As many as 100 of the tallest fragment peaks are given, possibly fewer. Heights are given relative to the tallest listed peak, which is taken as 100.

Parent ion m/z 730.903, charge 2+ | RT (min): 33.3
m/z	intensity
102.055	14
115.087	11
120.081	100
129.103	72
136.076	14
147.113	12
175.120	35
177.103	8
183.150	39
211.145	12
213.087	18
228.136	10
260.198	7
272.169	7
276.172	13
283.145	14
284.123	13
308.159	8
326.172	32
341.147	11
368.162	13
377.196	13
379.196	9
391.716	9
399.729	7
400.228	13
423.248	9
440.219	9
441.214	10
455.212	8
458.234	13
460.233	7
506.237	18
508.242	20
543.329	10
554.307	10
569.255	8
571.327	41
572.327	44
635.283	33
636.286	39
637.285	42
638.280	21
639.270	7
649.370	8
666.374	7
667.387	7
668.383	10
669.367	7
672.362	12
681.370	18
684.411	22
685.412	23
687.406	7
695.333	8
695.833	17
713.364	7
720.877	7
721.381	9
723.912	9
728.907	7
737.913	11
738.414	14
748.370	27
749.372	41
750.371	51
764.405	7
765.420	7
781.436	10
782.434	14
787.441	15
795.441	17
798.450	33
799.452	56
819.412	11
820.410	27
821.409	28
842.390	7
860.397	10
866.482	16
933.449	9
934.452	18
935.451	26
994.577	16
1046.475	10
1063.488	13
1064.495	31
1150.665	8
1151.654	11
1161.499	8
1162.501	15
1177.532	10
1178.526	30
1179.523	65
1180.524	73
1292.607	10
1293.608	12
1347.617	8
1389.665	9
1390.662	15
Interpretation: YFGVKAPVFSFAK (90%)
PTMs: none
Molecular formula: C74H105N15O16
Monoisotopic mass: 1459.7864 Da
Intensity explained: 17%
Bond coverage: 7 of 12
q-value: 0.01
Protein: Carbamoyl phosphate synthase large chain (carB, A0A1M6BTE4)
Protein positions: 881-893
Precursor neutral mass: 1459.791 Da
Residues the ladder does not order: P7-A12
Fragment assignments: 120.081 is immonium F | 129.103 is y1-H2O | 136.076 is immonium Y | 147.113 is y1 | 283.145 is a2 | 368.162 is b3 | 649.370 is y12²⁺ | 681.370 is y6-NH3 | 795.441 is y7 | 866.482 is y8 | 994.577 is y9 | 1150.665 is y11

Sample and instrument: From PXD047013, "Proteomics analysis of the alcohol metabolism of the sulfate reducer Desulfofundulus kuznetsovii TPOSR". Species: Desulfofundulus sp. TPOSR. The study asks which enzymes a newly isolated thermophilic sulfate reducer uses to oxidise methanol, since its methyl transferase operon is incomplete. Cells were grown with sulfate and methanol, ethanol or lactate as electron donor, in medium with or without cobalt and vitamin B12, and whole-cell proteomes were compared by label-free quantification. Recorded for this sample: strain: TPOSR (DSM 110707); genome: GCF_011393055.1; material: cells; treatment: lactate (20 mM) as electron donor; time: mid-exponential phase. The sample was digested using trypsin. MS/MS on Orbitrap Exploris 480, fragmentation by HCD.